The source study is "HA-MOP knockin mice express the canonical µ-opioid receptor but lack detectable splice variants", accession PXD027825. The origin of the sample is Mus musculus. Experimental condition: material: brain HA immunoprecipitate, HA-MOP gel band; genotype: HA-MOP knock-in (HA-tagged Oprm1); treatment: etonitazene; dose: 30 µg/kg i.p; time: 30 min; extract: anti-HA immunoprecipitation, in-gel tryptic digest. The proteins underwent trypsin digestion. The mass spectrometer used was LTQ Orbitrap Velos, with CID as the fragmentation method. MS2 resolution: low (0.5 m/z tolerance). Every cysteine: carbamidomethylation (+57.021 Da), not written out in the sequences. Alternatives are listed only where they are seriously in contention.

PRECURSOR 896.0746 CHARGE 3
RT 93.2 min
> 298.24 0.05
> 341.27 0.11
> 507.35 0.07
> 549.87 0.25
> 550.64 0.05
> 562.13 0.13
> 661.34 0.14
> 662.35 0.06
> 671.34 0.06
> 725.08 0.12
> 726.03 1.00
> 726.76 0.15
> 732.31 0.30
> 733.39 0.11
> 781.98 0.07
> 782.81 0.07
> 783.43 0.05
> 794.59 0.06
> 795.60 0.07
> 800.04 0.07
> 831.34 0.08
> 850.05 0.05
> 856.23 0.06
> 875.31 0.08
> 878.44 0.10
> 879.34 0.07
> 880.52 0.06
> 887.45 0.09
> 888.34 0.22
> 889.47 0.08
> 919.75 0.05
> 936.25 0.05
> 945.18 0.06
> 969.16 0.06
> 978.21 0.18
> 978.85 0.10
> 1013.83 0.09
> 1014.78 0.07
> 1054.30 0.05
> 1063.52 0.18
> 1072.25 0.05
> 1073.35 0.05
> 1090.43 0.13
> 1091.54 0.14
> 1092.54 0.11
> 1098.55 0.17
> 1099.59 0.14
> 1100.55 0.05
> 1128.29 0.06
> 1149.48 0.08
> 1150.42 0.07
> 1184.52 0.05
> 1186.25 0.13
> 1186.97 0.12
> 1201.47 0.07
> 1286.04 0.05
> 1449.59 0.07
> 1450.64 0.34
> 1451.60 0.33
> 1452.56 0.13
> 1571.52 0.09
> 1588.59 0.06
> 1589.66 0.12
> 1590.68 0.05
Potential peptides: {"TTIPEEEEE(+14.02)EEEEPIGVAVEEER": "55%", "TTIPEEEE(+14.02)EEEEEPIGVAVEEER": "20%", "TTIPEEEEEE(+14.02)EEEPIGVAVEEER": "5%", "none of these": "20%"}
Taxon: Mus musculus
Measured neutral mass: 2685.202 Da
Fragment matches under the best match: 298.24 [b3-H2O], 549.87 [y10++], 562.13 [y4], 661.34 [y5], 662.35 [y5 M+1], 671.34 [b6], 732.31 [y6], 733.39 [y6 M+1], 831.34 [y7], 888.34 [y8], 889.47 [y8 M+1], 978.21 [b17++], 1013.83 [b18++], 1072.25 [b9], 1098.55 [y10], 1099.59 [y10 M+1], 1186.25 [y20++], 1201.47 [b10], 1588.59 [b13]